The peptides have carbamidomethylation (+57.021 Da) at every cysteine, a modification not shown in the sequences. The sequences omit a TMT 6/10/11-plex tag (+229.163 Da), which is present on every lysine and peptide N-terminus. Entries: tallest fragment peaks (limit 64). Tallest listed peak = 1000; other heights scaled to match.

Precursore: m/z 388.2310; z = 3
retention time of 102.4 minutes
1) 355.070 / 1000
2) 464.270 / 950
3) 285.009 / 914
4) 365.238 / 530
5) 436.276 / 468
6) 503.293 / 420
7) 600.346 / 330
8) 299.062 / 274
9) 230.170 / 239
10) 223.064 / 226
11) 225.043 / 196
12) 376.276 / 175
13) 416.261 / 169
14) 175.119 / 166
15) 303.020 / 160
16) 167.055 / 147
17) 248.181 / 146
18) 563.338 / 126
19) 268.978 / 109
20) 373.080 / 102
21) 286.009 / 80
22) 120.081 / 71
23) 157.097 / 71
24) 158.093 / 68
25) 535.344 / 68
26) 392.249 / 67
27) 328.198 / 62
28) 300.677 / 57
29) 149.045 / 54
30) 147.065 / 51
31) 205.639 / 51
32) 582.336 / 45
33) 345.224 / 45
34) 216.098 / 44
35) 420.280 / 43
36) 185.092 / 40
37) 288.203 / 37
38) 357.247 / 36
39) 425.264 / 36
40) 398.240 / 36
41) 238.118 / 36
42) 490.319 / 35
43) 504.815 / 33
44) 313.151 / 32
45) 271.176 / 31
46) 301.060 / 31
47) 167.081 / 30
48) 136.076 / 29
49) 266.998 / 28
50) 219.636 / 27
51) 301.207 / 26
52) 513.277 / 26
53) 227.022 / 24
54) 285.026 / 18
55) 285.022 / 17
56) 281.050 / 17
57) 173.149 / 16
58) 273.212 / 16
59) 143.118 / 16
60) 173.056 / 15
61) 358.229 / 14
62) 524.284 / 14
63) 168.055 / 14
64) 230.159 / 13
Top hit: YAVPSAGLR
Match confidence: 0.99
Not ruled out: none
Mass error: +0.2 ppm
Explained intensity: 48%
Backbone bonds with an ion: 7 of 8
Source protein: DNA-dependent protein kinase catalytic subunit (PRKDC, P78527)
Assigned peaks:
m/z 136.076: immonium Y
m/z 157.097: internal PS-CO
m/z 158.093: y1-NH3
m/z 167.081: internal PS-H2O
m/z 175.119: y1
m/z 185.092: internal PS
m/z 216.098: internal SAG
m/z 230.170: tag ion
m/z 271.176: y2-NH3
m/z 288.203: y2
m/z 300.677: y6^2+
m/z 313.151: internal PSAG
m/z 328.198: y3-NH3
m/z 345.224: y3
m/z 365.238: a1
m/z 416.261: y4
m/z 436.276: a2
m/z 464.270: b2
m/z 503.293: y5
m/z 535.344: a3
m/z 563.338: b3
m/z 582.336: y6-H2O
m/z 600.346: y6

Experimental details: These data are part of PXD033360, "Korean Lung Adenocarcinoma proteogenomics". The sample was prepared from Homo sapiens. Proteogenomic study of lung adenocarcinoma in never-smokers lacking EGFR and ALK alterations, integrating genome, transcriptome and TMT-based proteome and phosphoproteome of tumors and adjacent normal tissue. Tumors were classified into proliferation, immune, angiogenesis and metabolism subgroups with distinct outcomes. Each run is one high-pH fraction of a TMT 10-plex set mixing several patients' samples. Conditions of this sample: material: lung tissue; clinical group: never-smoker lung adenocarcinoma without EGFR or ALK alteration; extract: tryptic peptides, high-pH reversed-phase fraction, global proteome; fraction: 12. Digestion enzyme: trypsin. These are HCD spectra acquired on Q Exactive.